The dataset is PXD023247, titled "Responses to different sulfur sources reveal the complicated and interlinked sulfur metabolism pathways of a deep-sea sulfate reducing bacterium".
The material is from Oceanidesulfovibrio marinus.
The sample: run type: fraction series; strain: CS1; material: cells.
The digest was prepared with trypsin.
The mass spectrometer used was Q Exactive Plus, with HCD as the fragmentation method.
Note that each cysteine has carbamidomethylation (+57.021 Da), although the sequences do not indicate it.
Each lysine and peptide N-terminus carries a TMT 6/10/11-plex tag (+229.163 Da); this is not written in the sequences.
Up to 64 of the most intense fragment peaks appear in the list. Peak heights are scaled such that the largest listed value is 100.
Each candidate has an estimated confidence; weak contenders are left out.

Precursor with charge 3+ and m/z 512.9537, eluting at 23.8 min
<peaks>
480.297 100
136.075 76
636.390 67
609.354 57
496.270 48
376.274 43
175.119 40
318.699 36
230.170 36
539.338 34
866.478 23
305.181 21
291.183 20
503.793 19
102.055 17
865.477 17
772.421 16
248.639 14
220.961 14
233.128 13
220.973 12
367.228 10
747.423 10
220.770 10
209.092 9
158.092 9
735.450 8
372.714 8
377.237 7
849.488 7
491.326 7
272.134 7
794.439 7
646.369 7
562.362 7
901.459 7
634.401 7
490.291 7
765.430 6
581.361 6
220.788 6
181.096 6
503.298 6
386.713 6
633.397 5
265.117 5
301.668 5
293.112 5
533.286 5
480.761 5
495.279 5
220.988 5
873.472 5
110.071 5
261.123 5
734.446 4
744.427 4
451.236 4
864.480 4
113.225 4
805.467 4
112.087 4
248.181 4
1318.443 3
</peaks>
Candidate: HELYEPYK
Estimated confidence: secure, 99%
Other contenders: nothing close
Mods: only the fixed ones; Molecular formula: C67[13C]8H111N13[15N]2O19; Explained intensity: 56%; Bond coverage: 7 of 7; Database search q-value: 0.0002; Precursor neutral mass: 1535.839 Da; Order not shown by the fragments: none
Interpreted peaks: 102.06 is Imm-E, 110.07 is Imm-H, 136.08 is Imm-Y, 230.17 is whole tag, 233.13 is internal PY-28, 248.64 is b2^2+, 261.12 is internal PY, 265.12 is internal YE-28, 293.11 is internal YE, 305.18 is b3^2+, 318.70 is y3^2+, 367.23 is b1, 376.27 is y1, 386.71 is b4^2+, 451.24 is b5^2+, 496.27 is b2, 539.34 is y2, 581.36 is a3, 609.35 is b3, 636.39 is y3, 744.43 is a4, 747.42 is y4-18, 765.43 is y4, 772.42 is b4, 901.46 is b5